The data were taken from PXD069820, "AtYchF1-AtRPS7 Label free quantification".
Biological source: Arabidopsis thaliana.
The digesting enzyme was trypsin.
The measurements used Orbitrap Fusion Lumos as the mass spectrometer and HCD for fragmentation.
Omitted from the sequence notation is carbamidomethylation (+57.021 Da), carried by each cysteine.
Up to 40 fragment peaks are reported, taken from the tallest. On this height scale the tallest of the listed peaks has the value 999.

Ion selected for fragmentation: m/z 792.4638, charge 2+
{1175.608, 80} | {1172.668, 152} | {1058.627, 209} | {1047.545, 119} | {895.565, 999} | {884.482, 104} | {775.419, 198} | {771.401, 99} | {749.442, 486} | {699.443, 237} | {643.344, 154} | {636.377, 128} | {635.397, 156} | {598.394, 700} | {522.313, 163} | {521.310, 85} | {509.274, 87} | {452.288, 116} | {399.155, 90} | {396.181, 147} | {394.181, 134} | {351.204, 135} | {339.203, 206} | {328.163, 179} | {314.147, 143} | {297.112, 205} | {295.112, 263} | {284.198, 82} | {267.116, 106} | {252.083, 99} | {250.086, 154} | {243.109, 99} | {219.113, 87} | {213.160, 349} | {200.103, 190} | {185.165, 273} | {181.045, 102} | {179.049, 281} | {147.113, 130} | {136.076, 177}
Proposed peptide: VLAQNYPVTPGLAIK
Certainty: near certain
Chemical formula: C74H122N18O20
Calculated monoisotopic mass: 1582.9083 Da
Measured neutral mass: 1582.913 Da
Residues whose order the peaks leave open: V1-L2, P7-V8, P10-I14
Fragment assignments: 136.076 Imm-Y; 147.113 y1; 185.165 a2; 200.103 int AQ; 213.160 b2; 243.109 int QN; 284.198 b3; 314.147 int AQN; 339.203 int PGLA; 452.288 int PGLAI; 509.274 b5-NH3; 521.310 y10-NH3++; 598.394 y6; 699.443 y7; 895.565 y9; 1058.627 y10; 1172.668 y11